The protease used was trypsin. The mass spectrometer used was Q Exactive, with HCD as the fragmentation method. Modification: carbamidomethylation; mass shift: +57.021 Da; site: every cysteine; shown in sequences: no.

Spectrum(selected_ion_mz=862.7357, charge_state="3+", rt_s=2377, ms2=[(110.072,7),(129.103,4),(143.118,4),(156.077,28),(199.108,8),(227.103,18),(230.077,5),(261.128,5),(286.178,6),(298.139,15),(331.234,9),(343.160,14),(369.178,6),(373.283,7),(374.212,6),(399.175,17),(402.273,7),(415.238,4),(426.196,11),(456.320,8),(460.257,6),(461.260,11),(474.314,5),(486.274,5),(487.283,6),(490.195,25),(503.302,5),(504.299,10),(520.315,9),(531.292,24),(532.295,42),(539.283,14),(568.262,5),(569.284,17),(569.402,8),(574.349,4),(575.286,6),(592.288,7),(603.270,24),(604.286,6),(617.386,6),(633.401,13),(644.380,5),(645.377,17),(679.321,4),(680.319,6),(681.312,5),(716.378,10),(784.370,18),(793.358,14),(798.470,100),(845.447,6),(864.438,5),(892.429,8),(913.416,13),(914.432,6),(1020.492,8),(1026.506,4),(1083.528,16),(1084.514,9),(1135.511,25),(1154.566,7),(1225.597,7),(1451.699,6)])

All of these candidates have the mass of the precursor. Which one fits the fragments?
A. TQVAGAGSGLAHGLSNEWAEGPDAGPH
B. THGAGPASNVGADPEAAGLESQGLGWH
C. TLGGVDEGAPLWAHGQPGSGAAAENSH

Candidate B. The counts of b and y ions that match are 1 for A, 19 for B and 1 for C.

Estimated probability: 0.99
Interpreted peaks: 110.072: imm(H), 156.077: y1, 261.128: b6^2, 298.139: internal PEA, 343.160: internal VGAD, 369.178: internal PEAA, 399.175: y3, 539.283: internal PEAAGL, 568.262: b13^2, 569.284: y5, 592.288: b7, 679.321: b8, 680.319: y6-NH3, 681.312: b15^2, 784.370: y7, 793.358: b9, 864.438: a10, 892.429: b10, 913.416: y8, 1020.492: b12, 1026.506: y9, 1083.528: y10, 1135.511: b13, 1154.566: y11, 1225.597: y12, 1451.699: y14